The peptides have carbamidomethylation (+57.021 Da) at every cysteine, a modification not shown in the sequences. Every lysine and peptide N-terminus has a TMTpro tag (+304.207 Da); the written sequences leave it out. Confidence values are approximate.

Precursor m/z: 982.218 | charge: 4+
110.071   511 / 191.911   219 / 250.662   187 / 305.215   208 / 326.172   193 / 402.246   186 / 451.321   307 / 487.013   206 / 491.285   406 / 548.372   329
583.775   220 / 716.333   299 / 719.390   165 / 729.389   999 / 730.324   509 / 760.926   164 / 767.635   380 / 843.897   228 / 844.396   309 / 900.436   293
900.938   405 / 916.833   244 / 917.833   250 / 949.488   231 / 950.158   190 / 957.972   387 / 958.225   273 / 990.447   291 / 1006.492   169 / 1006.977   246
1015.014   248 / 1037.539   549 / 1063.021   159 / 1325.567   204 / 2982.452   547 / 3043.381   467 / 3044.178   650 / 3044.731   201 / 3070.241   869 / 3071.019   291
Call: SGHSDSN[Deamidated]GFAGHINLPDLVQQSHS[Phospho]PAGTPTEGLGR, toss-up
Measured neutral mass: 3924.843 Da
Fragment annotation:
* 110.071 = imm. H
* 305.215 = cleaved tag
* 326.172 = LPD internal
* 402.246 = y4
* 729.389 = y7
* 730.324 = b12++
* 843.897 = b14++
* 844.396 = b14++ isotope
* 900.436 = b15++
* 900.938 = b15++ isotope
* 957.972 = y18++
* 990.447 = b7
* 1006.492 = b17++
* 1015.014 = y20-H3PO4++
* 1037.539 = y11-H2O
* 1063.021 = b18++

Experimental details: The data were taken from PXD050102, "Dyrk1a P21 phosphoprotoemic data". The sample material stems from Mus musculus. The sample: material: whole brain; time: postnatal day 21; extract: phosphopeptide immunoaffinity enrichment. Peptides were generated by digestion with trypsin. Instrument = Orbitrap Fusion; fragmentation = HCD.